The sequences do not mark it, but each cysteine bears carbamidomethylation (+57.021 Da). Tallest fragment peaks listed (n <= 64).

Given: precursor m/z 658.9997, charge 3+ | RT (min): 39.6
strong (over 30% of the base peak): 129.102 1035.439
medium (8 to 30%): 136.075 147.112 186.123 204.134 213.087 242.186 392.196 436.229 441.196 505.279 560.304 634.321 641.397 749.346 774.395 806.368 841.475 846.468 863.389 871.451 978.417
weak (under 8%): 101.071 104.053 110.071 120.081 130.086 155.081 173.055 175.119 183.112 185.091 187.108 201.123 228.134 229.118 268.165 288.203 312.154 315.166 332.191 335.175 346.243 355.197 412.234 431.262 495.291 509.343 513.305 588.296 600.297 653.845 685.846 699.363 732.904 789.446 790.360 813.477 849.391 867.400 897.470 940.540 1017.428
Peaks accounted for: 104.053 M immonium; 129.102 y1-H2O; 130.086 y1-NH3; 147.112 y1; 186.123 y2-H2O; 187.108 y2-NH3; 204.134 y2; 242.186 b2; 268.165 int. IPG; 315.166 int. TGVG; 335.175 y3; 355.197 int. PGIS; 392.196 y4; 412.234 b9-H2O(2+); 505.279 y5; 509.343 b5; 634.321 y6; 749.346 y7; 790.360 y17(2+); 806.368 y8; 813.477 a9; 841.475 b9; 863.389 y9; 867.400 y19(2+); 940.540 b10; 978.417 y10; 1017.428 y11-H2O; 1035.439 y11
Best hit: KIPGISSTGVGDGGN(+0.98)ELGMGK (confidence 99%)
Mass error: +2.3 ppm
Backbone bonds with an ion: 15 of 20
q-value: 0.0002
Organism: Homo sapiens
Measured neutral mass: 1973.977 Da
Stretches of unproven order: K1-I2, P3-G4, S6-G9

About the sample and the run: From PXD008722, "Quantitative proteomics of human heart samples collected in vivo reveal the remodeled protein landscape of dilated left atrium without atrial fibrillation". The sample analysed here came from Homo sapiens. Cleavage enzyme: trypsin. MS instrument: Q Exactive | fragmentation: HCD.